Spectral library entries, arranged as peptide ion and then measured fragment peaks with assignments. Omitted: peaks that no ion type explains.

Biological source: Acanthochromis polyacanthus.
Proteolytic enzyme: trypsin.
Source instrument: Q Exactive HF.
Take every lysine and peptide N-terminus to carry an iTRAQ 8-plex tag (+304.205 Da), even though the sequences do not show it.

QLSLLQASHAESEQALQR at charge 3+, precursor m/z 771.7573
'101.071' '178' immonium Q, '102.055' '112' immonium E, '110.071' '999' immonium H, '175.119' '449' y1, '305.209' '221' cleaved tag, '433.268' '360' b1, '487.299' '73' y4, '546.351' '214' b2
'615.366' '183' y5, '633.385' '161' b3, '746.467' '277' b4, '831.425' '263' y7, '832.438' '113' y15-NH3^2, '859.552' '227' b5, '960.474' '318' y8, '987.606' '95' b6
'1031.508' '522' y9, '1058.631' '95' b7, '1127.666' '77' b8-H2O, '1145.682' '122' b8, '1168.567' '156' y10, '1255.595' '121' y11, '1326.652' '115' y12
Probability correct: 0.90

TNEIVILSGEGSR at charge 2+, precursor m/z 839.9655
'112.087' '151' immonium R-NH3, '158.093' '194' y1-NH3, '175.119' '999' y1, '302.147' '122' y3-NH3, '319.172' '720' y3, '406.258' '418' b1, '505.237' '136' y5, '520.301' '304' b2
'592.267' '361' y6, '621.346' '173' a3, '649.346' '618' b3, '705.353' '454' y7, '734.434' '113' a4, '762.434' '532' b4, '818.441' '463' y8, '830.966' '198' prec-H2O^2
'831.460' '284' prec-NH3^2, '861.495' '500' b5, '917.505' '642' y9, '974.591' '283' b6, '1030.588' '439' y10, '1159.641' '284' y11, '1273.677' '565' y12
Probability correct: 0.99

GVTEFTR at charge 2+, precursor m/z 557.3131
'102.056' '199' immonium E, '112.087' '77' immonium R-NH3, '157.109' '62' y1-H2O, '158.093' '282' y1-NH3, '175.119' '999' y1, '259.139' '243' y2-NH3, '362.231' '277' b1, '406.209' '114' y3-NH3
'423.237' '289' y3, '461.300' '100' b2, '562.351' '64' b3, '691.385' '281' b4, '752.398' '76' y6
Probability correct: 0.95

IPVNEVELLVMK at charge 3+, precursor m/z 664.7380
'102.055' '90' immonium E, '104.053' '13' immonium M, '169.134' '22' PV-CO internal, '197.129' '27' PV internal, '199.180' '41' LL-CO internal, '201.124' '21' EV-CO internal, '215.140' '23' EL-CO internal, '226.081' '23' NE-H2O internal
'227.176' '33' LL internal, '229.118' '68' EV internal, '243.133' '26' EL internal, '244.092' '68' NE internal, '305.210' '127' cleaved tag, '311.172' '65' PVN internal, '343.161' '39' VNE internal, '390.297' '42' a1
'418.294' '999' b1, '440.213' '172' PVNE internal, '451.315' '361' y1, '472.205' '29' NEVE internal, '539.283' '33' PVNEV internal, '582.355' '390' y2, '614.412' '92' b3, '668.324' '172' PVNEVE internal
'681.424' '245' y3, '728.461' '60' b4, '794.509' '80' y4, '857.499' '230' b5, '907.594' '24' y5, '956.572' '51' b6, '1085.611' '230' b7, '1198.702' '59' b8
Probability correct: 0.99

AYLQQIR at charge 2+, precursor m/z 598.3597
'101.071' '195' immonium Q, '112.087' '72' immonium R-NH3, '136.076' '266' immonium Y, '158.092' '208' y1-NH3, '175.119' '999' y1, '271.176' '68' y2-NH3, '288.202' '130' y2, '305.210' '193' cleaved tag
'370.209' '61' LQQ internal, '376.247' '432' b1, '539.309' '212' b2, '544.318' '62' y4, '652.390' '71' b3, '657.402' '148' y5, '780.454' '63' b4, '820.468' '279' y6
'908.512' '69' b5
Probability correct: 0.99